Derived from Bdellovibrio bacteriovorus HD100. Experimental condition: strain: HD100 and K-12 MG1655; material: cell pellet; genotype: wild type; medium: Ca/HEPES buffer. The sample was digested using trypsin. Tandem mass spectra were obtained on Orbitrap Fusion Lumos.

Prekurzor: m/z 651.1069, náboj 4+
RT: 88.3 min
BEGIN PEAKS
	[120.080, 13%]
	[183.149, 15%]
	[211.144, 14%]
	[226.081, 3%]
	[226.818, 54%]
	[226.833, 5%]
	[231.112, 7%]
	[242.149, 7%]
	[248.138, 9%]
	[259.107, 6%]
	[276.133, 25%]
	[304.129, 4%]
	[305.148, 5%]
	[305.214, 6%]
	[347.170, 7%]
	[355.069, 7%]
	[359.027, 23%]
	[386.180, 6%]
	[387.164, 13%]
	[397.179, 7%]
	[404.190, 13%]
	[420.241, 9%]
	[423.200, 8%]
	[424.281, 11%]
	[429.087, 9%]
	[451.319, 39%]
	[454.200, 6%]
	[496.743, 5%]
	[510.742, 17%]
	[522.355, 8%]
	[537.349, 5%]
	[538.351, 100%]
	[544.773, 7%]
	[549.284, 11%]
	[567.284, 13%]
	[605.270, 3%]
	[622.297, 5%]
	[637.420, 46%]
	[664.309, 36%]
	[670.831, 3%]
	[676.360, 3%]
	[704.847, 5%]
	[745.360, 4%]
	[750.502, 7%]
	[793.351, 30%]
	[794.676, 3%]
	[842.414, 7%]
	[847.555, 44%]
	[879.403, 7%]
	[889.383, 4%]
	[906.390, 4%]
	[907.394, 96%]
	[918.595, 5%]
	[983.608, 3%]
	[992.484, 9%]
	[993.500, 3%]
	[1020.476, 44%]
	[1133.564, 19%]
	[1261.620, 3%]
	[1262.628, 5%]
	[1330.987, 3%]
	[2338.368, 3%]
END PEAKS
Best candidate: (+304.21)-DEDENLIQFQFAPLVSK(+304.21)
Estimated confidence: 0.99
Mods: a TMTpro tag on the N-terminus and a TMTpro tag on K17
Formula: C106[13C]14H187N23[15N]4O36
Calculated monoisotopic mass: 2600.3983 Da
Precursor mass error: +0.1 ppm
Matched intensity: 71%
Backbone bonds with an ion: 14 of 16
Fragment matches: immonium F = 120.080; int(PL-28) = 183.149; int(PL) = 211.144; int(IQ) = 242.149; int(QF-28) = 248.138; int(QF) = 276.133; cleaved tag = 305.214; int(QFA) = 347.170; int(QFQ) = 404.190; b1 = 420.241; int(FQF) = 423.200; y5^2 = 424.281; y1 = 451.319; y2 = 538.351; b2 = 549.284; y3 = 637.420; b3 = 664.309; y4 = 750.502; b4 = 793.351; y5 = 847.555; a5 = 879.403; b5-18 = 889.383; b5 = 907.394; y6 = 918.595; a6 = 992.484; b6 = 1020.476; b7 = 1133.564; b8 = 1261.620; b8 isotope = 1262.628